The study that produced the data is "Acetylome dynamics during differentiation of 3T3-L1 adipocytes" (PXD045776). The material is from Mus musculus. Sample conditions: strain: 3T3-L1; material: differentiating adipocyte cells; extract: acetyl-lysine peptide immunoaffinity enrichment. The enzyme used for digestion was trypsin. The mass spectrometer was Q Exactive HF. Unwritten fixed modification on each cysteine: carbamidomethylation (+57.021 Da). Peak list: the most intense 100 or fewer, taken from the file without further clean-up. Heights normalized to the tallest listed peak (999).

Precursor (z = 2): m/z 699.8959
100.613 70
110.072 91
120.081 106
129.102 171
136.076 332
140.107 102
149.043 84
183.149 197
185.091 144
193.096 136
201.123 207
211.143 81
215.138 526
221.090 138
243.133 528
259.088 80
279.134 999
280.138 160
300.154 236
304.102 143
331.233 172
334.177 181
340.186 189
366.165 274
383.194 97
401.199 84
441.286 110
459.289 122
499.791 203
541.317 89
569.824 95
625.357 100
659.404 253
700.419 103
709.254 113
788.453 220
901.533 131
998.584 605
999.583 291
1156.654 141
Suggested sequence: IEGTPLETVQK(prop)K (prob. 0.90)
Mods: propionylation on K11
Formula: C62H107N15O21
Theoretical neutral mass: 1397.7766 Da
Precursor mass error: +0.5 ppm
Share of listed intensity explained: 57%
Observed mass: 1397.777 Da
Order not fixed by the main ion series: I1-E2, T8-V9, K11-K12
Fragment assignments:
mz,ion
331.233,y2
459.289,y3
659.404,y5
788.453,y6
901.533,y7
998.584,y8
499.791,y8^2
1156.654,y10
243.133,b2
300.154,b3
401.199,b4
129.102,y1-H2O
541.317,y9-H2O^2
569.824,y10-H2O^2
383.194,b4-H2O
215.138,a2
183.149,int PL-CO
201.123,int TV
211.143,int PL
340.186,int PLE
999.583,y8 iso1